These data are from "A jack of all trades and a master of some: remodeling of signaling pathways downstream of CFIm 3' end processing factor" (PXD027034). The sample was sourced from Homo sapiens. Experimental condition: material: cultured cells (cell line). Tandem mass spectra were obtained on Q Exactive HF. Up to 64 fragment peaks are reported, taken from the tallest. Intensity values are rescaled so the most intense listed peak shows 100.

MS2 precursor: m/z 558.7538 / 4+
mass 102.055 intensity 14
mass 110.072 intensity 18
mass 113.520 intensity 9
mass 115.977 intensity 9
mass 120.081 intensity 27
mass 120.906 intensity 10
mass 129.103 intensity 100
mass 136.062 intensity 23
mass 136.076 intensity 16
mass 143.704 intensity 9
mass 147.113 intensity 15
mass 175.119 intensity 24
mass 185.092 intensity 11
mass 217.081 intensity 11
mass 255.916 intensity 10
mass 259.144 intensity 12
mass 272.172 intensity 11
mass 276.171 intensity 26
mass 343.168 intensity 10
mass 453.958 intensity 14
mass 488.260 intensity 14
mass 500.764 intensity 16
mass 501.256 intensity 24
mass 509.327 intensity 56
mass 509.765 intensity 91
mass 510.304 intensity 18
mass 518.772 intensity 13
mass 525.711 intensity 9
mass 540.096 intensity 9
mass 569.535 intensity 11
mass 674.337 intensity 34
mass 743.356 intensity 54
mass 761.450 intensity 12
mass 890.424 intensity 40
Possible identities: no peptide assigned
Neutral mass: 2230.986 Da